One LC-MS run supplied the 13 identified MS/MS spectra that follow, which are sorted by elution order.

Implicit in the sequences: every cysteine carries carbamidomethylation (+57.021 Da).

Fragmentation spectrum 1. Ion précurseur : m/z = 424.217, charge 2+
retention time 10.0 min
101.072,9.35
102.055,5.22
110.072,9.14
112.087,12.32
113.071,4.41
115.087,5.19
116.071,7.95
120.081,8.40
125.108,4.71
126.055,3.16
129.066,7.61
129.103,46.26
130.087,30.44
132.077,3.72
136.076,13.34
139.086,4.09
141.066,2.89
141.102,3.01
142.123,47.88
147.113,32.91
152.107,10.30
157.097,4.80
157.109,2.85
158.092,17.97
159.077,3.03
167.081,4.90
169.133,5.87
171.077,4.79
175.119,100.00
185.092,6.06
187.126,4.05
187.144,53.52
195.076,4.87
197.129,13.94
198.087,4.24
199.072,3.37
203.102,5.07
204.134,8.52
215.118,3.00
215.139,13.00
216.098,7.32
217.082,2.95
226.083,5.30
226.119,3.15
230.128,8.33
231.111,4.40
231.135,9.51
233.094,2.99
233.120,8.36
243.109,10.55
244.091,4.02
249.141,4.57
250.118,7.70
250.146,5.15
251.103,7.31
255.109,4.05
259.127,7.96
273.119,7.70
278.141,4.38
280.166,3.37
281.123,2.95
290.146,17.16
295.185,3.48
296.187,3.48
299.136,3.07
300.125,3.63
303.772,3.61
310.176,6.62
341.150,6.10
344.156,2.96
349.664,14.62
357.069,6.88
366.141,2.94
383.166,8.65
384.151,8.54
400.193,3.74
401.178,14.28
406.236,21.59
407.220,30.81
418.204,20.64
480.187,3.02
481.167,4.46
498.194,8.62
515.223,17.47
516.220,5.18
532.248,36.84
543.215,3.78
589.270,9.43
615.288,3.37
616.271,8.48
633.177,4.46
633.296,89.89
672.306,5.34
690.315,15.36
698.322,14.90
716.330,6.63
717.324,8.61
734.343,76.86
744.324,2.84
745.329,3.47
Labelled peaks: 175.119 y1+ +R, 290.146 y2+ +D, 418.204 y3+ +Q, 532.248 y4+ +N, 633.296 y5+ +T, 734.343 y6+ +T, 215.139 b2+ +IT, 157.109 y1-H2O+, 158.092 y1-NH3+, 273.119 y2-NH3+, 400.193 y3-H2O+, 401.178 y3-NH3+, 515.223 y4-NH3+, 615.288 y5-H2O+, 616.271 y5-NH3+, 716.330 y6-H2O+, 197.129 b2-H2O+, 187.144 a2+, 185.092 int. TT-H2O, 198.087 int. TN-H2O, 203.102 int. TT, 216.098 int. TN, 243.109 int. NQ, 244.091 int. QD, 344.156 int. TNQ, 101.072 immonium Q, 112.087 immonium R-NH3
Assignment: ITTNQDR (confident, 99%)
Bond coverage: 6 of 6 | Protein match: Fat-body protein 1 (Fbp1, Q04691) | Location: 20-26

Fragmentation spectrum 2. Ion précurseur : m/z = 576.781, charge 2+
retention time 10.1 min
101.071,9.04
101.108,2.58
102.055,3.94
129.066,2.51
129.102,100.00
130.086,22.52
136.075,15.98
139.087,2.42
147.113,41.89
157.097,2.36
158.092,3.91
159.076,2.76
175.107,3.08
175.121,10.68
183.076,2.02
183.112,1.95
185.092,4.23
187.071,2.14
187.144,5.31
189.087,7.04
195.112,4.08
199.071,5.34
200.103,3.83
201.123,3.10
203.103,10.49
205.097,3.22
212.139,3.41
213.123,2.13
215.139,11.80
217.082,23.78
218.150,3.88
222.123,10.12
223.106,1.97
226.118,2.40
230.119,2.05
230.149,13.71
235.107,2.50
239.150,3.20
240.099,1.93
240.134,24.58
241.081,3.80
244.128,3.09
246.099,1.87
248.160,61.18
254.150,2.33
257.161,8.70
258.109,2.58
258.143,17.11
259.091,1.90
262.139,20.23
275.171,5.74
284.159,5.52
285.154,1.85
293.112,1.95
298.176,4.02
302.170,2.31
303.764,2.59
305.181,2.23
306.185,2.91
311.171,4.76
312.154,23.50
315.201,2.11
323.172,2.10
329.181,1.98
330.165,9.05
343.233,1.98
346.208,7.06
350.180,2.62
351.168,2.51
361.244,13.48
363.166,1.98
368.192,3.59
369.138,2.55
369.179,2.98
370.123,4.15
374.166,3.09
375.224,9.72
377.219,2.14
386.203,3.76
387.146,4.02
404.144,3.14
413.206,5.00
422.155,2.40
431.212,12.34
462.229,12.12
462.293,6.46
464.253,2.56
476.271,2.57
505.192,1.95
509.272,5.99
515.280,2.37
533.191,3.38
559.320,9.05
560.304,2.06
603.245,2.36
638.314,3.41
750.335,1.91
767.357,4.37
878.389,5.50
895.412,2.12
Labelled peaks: 147.113 y1+ +K, 275.171 y2+ +Q, 346.208 y3+ +A, 509.272 y4+ +Y, 638.314 y5+ +E, 767.357 y6+ +E, 895.412 y7+ +Q, 258.143 b2+ +EK, 386.203 b3+ +Q, 878.389 b7+, 129.102 y1-H2O+, 130.086 y1-NH3+, 257.161 y2-H2O+, 329.181 y3-NH3+, 750.335 y6-NH3+, 240.134 b2-H2O+, 368.192 b3-H2O+, 369.179 b3-NH3+, 102.055 a1+, 230.149 a2+, 363.166 int. YAQ, 404.144 int. EEY-H2O, 422.155 int. EEY, 101.071 immonium Q, 101.108 immonium K, 136.075 immonium Y
Assignment: EKQEEYAQK (confident, 99%)
Bond coverage: 7 of 8 | Protein match: La protein homolog (La, P40796) | Location: 234-242

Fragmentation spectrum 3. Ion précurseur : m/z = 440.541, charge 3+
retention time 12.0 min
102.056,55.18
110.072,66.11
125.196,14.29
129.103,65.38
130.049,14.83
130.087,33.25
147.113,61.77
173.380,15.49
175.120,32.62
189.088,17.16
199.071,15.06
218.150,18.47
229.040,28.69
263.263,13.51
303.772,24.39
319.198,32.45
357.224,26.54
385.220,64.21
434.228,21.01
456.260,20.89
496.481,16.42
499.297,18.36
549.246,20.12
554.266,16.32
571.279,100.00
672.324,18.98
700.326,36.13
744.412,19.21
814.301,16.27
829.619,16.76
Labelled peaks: 147.113 y1+ +K, 218.150 y2+ +A, 319.198 y3+ +T, 434.228 y4+ +D, 549.246 y5+ +D, 385.220 b3+ +RVE, 456.260 b4+ +A, 571.279 b5+ +D, 700.326 b6+ +E, 129.103 y1-H2O+, 130.087 y1-NH3+, 357.224 a3+, 102.056 immonium E
Assignment: RVEADEADDTAK (confident, 99%)
Bond coverage: 9 of 11 | Protein match: Heat shock protein 83 (Gp93, Q9VAY2) | Location: 697-708

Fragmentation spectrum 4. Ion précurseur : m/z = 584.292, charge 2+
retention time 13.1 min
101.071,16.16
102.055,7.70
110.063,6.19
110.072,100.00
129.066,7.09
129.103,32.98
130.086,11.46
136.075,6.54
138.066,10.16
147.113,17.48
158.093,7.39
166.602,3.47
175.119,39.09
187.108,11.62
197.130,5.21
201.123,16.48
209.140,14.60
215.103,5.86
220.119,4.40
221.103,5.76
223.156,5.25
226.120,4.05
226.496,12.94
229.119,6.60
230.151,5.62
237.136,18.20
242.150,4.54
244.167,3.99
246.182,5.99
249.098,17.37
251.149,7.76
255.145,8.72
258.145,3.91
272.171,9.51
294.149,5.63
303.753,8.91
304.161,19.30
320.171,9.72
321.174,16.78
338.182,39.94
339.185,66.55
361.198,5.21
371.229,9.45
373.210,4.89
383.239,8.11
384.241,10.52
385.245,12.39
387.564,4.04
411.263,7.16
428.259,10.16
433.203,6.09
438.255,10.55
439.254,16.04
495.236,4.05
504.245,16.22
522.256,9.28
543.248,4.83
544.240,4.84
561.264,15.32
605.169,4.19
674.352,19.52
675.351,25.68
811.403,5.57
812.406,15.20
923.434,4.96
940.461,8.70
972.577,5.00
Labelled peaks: 175.119 y1+ +R, 304.161 y2+ +E, 433.203 y3+ +E, 561.264 y4+ +Q, 674.352 y5+ +L, 811.403 y6+ +H, 229.119 b2+ +VE, 158.093 y1-NH3+, 543.248 y4-H2O+, 544.240 y4-NH3+, 201.123 a2+, 101.071 immonium Q, 102.055 immonium E, 110.072 immonium H
Assignment: VEQHLQEER (confident, 99%)
Bond coverage: 7 of 8 | Protein match: Coatomer subunit beta' (beta'COP, O62621) | Location: 809-817

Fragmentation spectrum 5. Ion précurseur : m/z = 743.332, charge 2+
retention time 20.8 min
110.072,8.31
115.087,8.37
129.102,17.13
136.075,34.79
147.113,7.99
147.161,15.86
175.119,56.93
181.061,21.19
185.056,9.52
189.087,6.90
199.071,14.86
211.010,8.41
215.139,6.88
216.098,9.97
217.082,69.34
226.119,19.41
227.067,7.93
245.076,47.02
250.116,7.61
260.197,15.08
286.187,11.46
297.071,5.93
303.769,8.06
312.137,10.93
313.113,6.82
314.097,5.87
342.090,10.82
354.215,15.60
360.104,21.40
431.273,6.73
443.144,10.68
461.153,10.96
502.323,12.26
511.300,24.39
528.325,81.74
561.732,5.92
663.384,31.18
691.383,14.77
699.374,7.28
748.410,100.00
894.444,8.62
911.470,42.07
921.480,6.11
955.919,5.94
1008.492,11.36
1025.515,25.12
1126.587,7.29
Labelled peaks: 175.119 y1+ +R, 431.273 y3+ +QK, 528.325 y4+ +P, 691.383 y5+ +Y, 748.410 y6+ +G, 911.470 y7+ +Y, 1025.515 y8+ +N, 245.076 b2+ +DE, 360.104 b3+ +D, 461.153 b4+ +T, 286.187 y2-NH3+, 511.300 y4-NH3+, 894.444 y7-NH3+, 1008.492 y8-NH3+, 227.067 b2-H2O+, 342.090 b3-H2O+, 443.144 b4-H2O+, 217.082 a2+, 216.098 int. TN, 226.119 int. PQ, 354.215 int. PQK, 136.075 immonium Y
Assignment: DEDTNYGYPQKR (confident, 99%)
Bond coverage: 9 of 11 | Protein match: Small ribosomal subunit protein RACK1 (Rack1, O18640) | Location: 48-59

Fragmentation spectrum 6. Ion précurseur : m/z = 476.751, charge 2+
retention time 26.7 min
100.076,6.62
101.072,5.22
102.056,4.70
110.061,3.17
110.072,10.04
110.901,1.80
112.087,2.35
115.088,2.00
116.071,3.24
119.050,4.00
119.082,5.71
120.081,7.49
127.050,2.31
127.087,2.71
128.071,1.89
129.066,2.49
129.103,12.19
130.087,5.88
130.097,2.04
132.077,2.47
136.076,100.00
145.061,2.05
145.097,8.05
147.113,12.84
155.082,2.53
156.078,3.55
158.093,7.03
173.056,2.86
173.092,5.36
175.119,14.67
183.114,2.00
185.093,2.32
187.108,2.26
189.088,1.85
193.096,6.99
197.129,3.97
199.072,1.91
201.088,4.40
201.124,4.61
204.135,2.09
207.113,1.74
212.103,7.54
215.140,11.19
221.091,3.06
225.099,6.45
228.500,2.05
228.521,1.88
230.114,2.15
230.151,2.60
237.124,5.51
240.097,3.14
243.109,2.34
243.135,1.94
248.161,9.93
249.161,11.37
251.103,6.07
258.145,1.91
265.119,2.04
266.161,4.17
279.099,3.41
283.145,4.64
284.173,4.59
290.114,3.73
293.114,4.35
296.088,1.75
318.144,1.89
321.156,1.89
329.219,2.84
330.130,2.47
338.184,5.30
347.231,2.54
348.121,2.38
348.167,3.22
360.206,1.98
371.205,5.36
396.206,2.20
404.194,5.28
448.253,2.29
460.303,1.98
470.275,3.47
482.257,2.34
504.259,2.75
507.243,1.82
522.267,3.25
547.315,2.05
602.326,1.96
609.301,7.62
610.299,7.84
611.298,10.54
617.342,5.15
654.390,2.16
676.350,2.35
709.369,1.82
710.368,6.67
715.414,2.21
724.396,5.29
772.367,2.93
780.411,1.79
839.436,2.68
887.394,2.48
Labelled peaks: 147.113 y1+ +K, 284.173 y2+ +H, 371.205 y3+ +S, 470.275 y4+ +V, 617.342 y5+ +F, 780.411 y6+ +Y, 173.092 b2+ +AT, 129.103 y1-H2O+, 130.087 y1-NH3+, 266.161 y2-H2O+, 155.082 b2-H2O+, 318.144 b3-H2O+, 145.097 a2+, 110.072 immonium H, 120.081 immonium F, 136.076 immonium Y
Assignment: ATYFVSHK (fairly confident, 90%)
Bond coverage: 6 of 7 | Protein match: RE22242p (serp, Q86P23) | Location: 236-243

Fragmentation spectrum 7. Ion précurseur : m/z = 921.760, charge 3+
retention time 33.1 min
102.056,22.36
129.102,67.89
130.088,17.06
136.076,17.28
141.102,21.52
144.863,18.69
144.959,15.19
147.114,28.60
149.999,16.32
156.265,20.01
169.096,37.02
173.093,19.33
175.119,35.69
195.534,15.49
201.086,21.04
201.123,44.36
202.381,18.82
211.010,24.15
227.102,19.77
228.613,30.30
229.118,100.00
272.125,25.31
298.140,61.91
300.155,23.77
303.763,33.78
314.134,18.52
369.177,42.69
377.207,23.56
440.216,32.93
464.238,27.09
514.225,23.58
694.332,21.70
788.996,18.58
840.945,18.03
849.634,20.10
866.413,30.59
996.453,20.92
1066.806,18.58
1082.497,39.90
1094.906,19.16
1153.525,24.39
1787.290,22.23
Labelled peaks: 147.114 y1+ +K, 377.207 y3+ +TE, 464.238 y4+ +S, 694.332 y6+ +ET, 866.413 y8+ +TA, 1082.497 y10+ +SE, 1153.525 y11+ +A, 229.118 b2+ +VE, 300.155 b3+ +A, 129.102 y1-H2O+, 130.088 y1-NH3+, 201.123 a2+, 272.125 int. AEA, 298.140 int. EAP, 369.177 int. EAPA, 440.216 int. PAEAA, 102.056 immonium E
Assignment: VEAPAEAAKPESEATEASETAETSTEK (fairly confident, 90%)
Bond coverage: 9 of 26

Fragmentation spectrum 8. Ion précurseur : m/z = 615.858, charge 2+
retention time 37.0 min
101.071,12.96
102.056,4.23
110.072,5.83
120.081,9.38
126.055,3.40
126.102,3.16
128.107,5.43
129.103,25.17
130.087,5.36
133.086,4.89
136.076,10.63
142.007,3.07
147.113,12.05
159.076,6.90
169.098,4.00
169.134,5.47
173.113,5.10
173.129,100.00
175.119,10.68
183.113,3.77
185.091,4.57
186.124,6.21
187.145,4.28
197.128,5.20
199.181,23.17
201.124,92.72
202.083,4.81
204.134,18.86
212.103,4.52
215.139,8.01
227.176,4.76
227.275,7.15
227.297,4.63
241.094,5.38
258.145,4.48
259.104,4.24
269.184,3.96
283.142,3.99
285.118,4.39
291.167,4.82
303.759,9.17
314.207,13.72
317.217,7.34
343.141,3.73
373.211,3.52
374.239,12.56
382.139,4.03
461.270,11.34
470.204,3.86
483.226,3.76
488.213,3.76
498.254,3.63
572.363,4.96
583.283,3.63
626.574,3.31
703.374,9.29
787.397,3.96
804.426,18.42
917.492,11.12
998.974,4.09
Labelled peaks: 147.113 y1+ +K, 204.134 y2+ +G, 317.217 y3+ +I, 374.239 y4+ +G, 461.270 y5+ +S, 703.374 y8+ +GAN, 804.426 y9+ +T, 917.492 y10+ +I, 201.124 b2+ +TV, 314.207 b3+ +I, 129.103 y1-H2O+, 130.087 y1-NH3+, 186.124 y2-H2O+, 787.397 y9-NH3+, 183.113 b2-H2O+, 173.129 a2+, 159.076 int. TG, 187.145 int. IT-CO, 197.128 int. IT-H2O, 199.181 int. II-CO, 202.083 int. NS, 215.139 int. IT, 227.176 int. II, 241.094 int. NSG-H2O, 258.145 int. SGI, 259.104 int. NSG
Assignment: TVIITGANSGIGK (confident, 99%)
Bond coverage: 9 of 12

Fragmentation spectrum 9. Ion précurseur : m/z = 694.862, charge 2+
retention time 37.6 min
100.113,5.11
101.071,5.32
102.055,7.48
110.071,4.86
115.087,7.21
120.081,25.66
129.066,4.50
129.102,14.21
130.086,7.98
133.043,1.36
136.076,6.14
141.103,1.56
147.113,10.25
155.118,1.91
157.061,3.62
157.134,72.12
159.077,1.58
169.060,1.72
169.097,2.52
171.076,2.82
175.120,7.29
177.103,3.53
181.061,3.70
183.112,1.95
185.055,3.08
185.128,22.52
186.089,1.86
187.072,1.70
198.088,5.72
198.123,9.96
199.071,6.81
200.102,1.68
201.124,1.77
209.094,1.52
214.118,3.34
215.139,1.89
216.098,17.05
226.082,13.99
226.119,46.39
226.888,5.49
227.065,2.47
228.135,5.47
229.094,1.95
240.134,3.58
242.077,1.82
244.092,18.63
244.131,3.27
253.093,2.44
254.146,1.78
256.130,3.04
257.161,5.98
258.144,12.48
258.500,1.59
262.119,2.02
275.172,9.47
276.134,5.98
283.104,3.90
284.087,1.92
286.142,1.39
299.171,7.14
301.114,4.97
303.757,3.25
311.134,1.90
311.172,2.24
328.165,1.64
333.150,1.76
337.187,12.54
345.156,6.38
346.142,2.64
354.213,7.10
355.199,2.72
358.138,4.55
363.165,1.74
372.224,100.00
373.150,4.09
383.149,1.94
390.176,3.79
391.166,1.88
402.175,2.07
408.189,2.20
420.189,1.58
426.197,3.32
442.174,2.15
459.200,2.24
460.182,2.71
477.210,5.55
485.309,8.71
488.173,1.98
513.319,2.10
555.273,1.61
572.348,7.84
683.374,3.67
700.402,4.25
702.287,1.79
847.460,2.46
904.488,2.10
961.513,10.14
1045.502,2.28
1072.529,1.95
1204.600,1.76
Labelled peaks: 147.113 y1+ +K, 275.172 y2+ +Q, 372.224 y3+ +P, 485.309 y4+ +L, 700.402 y6+ +QS, 847.460 y7+ +F, 904.488 y8+ +G, 961.513 y9+ +G, 1204.600 y11+ +NE, 185.128 b2+ +AI, 299.171 b3+ +N, 129.102 y1-H2O+, 130.086 y1-NH3+, 257.161 y2-H2O+, 258.144 y2-NH3+, 354.213 y3-H2O+, 355.199 y3-NH3+, 683.374 y6-NH3+, 157.134 a2+, 159.077 int. EG-CO, 169.060 int. EG-H2O, 183.112 int. SL-H2O, 187.072 int. EG, 198.088 int. QS-H2O, 198.123 int. PQ-CO, 201.124 int. SL, 216.098 int. QS, 226.082 int. NE-H2O, 226.119 int. PQ, 228.135 int. IN, 244.092 int. NE, 262.119 int. GGF, 276.134 int. FQ, 283.104 int. NEG-H2O, 301.114 int. NEG, 345.156 int. FQS-H2O, 358.138 int. NEGG, 363.165 int. FQS, 390.176 int. GGFQ, 420.189 int. GFQS, 101.071 immonium Q, 102.055 immonium E, 120.081 immonium F
Assignment: AINEGGFQSLPQK (confident, 99%)
Bond coverage: 10 of 12 | Protein match: Electron transfer flavoprotein-ubiquinone oxidoreductase (Etf-QO, Q7JWF1) | Location: 354-366

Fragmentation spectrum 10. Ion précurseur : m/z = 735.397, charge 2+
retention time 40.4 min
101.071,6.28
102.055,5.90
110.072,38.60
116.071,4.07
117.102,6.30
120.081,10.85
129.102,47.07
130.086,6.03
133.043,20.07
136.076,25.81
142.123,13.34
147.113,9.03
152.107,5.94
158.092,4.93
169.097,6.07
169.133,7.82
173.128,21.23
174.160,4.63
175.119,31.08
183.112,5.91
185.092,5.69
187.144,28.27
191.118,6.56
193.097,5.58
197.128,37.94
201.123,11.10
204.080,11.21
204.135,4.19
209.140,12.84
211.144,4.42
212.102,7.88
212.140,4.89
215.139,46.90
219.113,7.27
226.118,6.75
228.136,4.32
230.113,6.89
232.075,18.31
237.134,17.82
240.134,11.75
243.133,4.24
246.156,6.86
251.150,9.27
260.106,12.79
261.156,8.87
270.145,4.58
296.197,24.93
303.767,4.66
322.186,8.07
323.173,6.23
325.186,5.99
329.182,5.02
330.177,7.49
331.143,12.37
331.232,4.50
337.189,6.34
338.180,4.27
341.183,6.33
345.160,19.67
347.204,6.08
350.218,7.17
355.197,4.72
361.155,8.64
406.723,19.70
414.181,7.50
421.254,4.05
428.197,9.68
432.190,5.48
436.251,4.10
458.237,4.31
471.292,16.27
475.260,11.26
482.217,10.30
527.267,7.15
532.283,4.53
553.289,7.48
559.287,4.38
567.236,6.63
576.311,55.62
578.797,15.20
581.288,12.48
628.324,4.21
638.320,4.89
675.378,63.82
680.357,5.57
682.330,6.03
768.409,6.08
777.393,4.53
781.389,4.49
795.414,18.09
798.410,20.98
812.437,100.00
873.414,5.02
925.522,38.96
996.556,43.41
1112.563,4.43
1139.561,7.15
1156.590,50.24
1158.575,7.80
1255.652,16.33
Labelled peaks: 175.119 y1+ +R, 246.156 y2+ +A, 347.204 y3+ +T, 475.260 y4+ +Q, 576.311 y5+ +T, 675.378 y6+ +V, 812.437 y7+ +H, 406.723 y7++, 925.522 y8+ +L, 996.556 y9+ +A, 1156.590 y10+ +C, 578.797 y10++, 1255.652 y11+ +V, 215.139 b2+ +LT, 795.414 b7+, 158.092 y1-NH3+, 330.177 y3-NH3+, 458.237 y4-NH3+, 559.287 y5-NH3+, 1139.561 y10-NH3+, 197.128 b2-H2O+, 296.197 b3-H2O+, 527.267 b5-H2O+, 187.144 a2+, 173.128 int. TV-CO, 183.112 int. TV-H2O, 201.123 int. TV, 204.080 int. CA-CO, 209.140 int. HV-CO, 212.102 int. TQ-H2O, 230.113 int. TQ, 232.075 int. CA, 237.134 int. HV, 251.150 int. LH, 260.106 int. VC, 322.186 int. ALH, 329.182 int. VTQ, 331.143 int. VCA, 338.180 int. HVT, 345.160 int. CAL, 350.218 int. LHV, 361.155 int. TVC, 421.254 int. ALHV, 432.190 int. TVCA, 482.217 int. CALH, 101.071 immonium Q, 110.072 immonium H, 133.043 immonium C(cam)
Assignment: LTVCALHVTQTAR (confident, 99%)
Bond coverage: 11 of 12 | Protein match: Large ribosomal subunit protein eL18 (RpL18, Q9VS34) | Location: 98-110

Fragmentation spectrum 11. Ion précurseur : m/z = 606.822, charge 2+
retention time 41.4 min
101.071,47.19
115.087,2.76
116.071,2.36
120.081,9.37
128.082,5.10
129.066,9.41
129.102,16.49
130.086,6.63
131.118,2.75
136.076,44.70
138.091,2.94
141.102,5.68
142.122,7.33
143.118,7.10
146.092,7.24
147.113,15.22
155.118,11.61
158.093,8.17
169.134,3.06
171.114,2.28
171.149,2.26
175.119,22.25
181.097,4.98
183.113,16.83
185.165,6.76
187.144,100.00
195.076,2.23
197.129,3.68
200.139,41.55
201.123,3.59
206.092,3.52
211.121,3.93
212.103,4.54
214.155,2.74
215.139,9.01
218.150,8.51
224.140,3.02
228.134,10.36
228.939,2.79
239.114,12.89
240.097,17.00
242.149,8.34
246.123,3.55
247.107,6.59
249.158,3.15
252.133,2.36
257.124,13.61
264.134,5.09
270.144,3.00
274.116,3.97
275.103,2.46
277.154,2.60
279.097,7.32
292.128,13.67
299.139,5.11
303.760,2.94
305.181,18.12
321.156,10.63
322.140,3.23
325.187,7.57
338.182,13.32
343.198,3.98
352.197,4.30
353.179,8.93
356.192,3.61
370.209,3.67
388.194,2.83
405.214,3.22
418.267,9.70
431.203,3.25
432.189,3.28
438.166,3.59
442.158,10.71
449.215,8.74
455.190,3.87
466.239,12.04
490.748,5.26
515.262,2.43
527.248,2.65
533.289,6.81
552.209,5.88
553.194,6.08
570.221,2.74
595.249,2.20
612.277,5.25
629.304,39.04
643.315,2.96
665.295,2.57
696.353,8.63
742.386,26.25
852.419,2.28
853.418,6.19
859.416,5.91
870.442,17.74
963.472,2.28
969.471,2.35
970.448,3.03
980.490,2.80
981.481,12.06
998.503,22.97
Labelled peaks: 175.119 y1+ +R, 338.182 y2+ +Y, 466.239 y3+ +Q, 629.304 y4+ +Y, 742.386 y5+ +I, 870.442 y6+ +Q, 998.503 y7+ +Q, 215.139 b2+ +TI, 343.198 b3+ +Q, 158.093 y1-NH3+, 321.156 y2-NH3+, 449.215 y3-NH3+, 612.277 y4-NH3+, 853.418 y6-NH3+, 981.481 y7-NH3+, 197.129 b2-H2O+, 325.187 b3-H2O+, 187.144 a2+, 214.155 int. IQ-CO, 242.149 int. IQ, 249.158 int. IY-CO, 257.124 int. QQ, 264.134 int. YQ-CO, 277.154 int. IY, 292.128 int. YQ, 370.209 int. IQQ, 405.214 int. QIY, 455.190 int. YQY, 101.071 immonium Q, 136.076 immonium Y
Assignment: TIQQIYQYR (confident, 99%)
Bond coverage: 7 of 8

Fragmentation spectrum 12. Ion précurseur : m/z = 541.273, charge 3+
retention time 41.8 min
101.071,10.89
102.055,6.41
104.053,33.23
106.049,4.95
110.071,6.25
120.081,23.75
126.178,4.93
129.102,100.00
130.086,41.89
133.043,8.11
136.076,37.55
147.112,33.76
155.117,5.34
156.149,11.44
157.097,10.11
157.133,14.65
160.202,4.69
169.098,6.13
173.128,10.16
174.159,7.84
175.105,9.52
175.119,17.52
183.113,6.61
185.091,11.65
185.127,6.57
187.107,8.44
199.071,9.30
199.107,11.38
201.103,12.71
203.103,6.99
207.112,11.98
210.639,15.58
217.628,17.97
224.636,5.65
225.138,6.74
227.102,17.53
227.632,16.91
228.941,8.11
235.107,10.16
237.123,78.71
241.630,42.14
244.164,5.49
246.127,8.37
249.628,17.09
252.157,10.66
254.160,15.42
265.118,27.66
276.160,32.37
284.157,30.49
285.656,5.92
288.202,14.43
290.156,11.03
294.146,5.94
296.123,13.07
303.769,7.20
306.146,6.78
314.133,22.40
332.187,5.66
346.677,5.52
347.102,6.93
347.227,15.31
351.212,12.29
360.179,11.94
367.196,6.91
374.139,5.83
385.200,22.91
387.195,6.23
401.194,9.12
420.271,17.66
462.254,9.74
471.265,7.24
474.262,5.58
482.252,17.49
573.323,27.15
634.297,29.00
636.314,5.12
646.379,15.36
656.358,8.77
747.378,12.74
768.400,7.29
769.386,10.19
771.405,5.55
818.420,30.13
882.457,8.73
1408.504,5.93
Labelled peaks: 147.112 y1+ +K, 347.227 y3+ +SL, 573.323 y5+ +PE, 385.200 b3+ +MPR, 482.252 b4+ +P, 241.630 b4++, 290.156 b5++ +P, 129.102 y1-H2O+, 130.086 y1-NH3+, 656.358 y6-CH4SO+, 882.457 y8-CH4SO+, 201.103 a2+, 296.123 int. PES-H2O, 314.133 int. PES, 351.212 int. PRP, 374.139 int. PEM[Oxidation], 102.055 immonium E, 104.053 immonium M
Assignment: MPRPPPPEM[Oxidation]PESLK (fairly confident, 85%)
Bond coverage: 6 of 13 | Protein match: Phosphate carrier protein, mitochondrial (Mpcp1, Q7JUS9) | Location: 352-365

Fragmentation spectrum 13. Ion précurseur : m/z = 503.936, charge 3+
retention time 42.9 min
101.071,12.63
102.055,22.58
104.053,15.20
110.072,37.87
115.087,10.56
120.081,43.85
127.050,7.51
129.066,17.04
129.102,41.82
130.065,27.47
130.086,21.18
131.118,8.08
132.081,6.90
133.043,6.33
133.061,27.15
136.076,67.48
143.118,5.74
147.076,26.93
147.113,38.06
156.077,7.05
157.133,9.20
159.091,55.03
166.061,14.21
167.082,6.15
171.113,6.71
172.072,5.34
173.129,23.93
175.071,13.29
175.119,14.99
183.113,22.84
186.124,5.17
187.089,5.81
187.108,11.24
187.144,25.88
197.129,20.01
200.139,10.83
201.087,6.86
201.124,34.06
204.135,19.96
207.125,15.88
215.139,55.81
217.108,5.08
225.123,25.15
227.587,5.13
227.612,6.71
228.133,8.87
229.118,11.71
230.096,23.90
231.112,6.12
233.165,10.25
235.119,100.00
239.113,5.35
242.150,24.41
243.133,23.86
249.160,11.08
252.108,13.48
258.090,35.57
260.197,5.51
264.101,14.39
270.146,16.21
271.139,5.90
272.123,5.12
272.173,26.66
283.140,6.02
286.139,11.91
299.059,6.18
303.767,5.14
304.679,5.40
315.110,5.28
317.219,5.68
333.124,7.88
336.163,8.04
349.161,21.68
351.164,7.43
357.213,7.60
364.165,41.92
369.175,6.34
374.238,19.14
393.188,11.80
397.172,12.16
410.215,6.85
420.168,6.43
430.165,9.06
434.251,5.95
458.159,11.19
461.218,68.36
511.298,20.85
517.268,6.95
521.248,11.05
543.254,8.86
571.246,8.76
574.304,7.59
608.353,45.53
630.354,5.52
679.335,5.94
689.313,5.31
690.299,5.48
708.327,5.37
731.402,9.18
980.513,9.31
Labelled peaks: 147.113 y1+ +K, 260.197 y2+ +I, 374.238 y3+ +N, 511.298 y4+ +H, 608.353 y5+ +P, 304.679 y5++, 980.513 y9+, 175.071 b2+ +SS, 129.102 y1-H2O+, 130.086 y1-NH3+, 357.213 y3-NH3+, 270.146 b3-H2O+, 147.076 a2+, 102.055 immonium E, 110.072 immonium H
Assignment: SSIELGDVTPHNIK (confident, 99%)
Bond coverage: 7 of 13 | Protein match: Probable N-acetyltransferase san (san, Q9NHD5) | Location: 4-17

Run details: The sample is from Drosophila melanogaster. Sample details: extract: affinity pull-down. Proteolytic enzyme: trypsin. Mass spectrometer Q Exactive, fragmentation HCD.